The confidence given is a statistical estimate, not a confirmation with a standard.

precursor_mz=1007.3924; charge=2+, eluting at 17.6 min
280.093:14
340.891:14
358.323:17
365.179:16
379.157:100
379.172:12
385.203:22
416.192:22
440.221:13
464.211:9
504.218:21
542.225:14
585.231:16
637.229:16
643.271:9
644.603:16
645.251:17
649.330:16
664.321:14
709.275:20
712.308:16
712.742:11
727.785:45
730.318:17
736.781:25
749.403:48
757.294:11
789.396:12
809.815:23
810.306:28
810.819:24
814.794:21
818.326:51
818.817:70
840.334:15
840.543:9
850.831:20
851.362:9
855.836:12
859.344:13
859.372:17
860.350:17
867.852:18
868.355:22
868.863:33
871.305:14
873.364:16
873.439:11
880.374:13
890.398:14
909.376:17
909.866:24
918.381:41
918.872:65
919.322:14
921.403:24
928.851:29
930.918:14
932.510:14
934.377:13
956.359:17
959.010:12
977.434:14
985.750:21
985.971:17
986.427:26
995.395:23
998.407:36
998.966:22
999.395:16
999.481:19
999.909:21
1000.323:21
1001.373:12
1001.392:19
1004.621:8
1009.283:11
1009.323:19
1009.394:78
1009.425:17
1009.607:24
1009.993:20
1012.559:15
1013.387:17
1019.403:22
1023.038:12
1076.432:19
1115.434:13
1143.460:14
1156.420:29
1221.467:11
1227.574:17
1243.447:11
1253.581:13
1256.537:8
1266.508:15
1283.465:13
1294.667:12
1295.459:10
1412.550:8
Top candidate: FGNC[+57.0215]GHPTEDQQTYVTC[+57.0215]
Est. probability: 55%
Next best: another sequence or form (45%)
Measured neutral mass: 2012.770 Da
Fragment assignments: 280.093 -> y2+ | 542.225 -> y4+ | 643.271 -> y5+ | 727.785 -> b13-H2O++ | 809.815 -> b14-NH3++ | 818.326 -> b14++ | 859.344 -> b15-NH3++ | 867.852 -> b15++ | 868.355 -> b15++ iso1 | 868.863 -> b15++ iso2 | 909.376 -> b16-H2O++ | 909.866 -> b16-NH3++ | 918.381 -> b16++ | 998.407 -> precursor-H2O++ | 1115.434 -> b10+ | 1143.460 -> y9+

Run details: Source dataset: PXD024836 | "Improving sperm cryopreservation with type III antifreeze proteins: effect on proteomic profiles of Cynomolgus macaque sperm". Proteolytic enzyme: trypsin. Acquired on timsTOF Pro.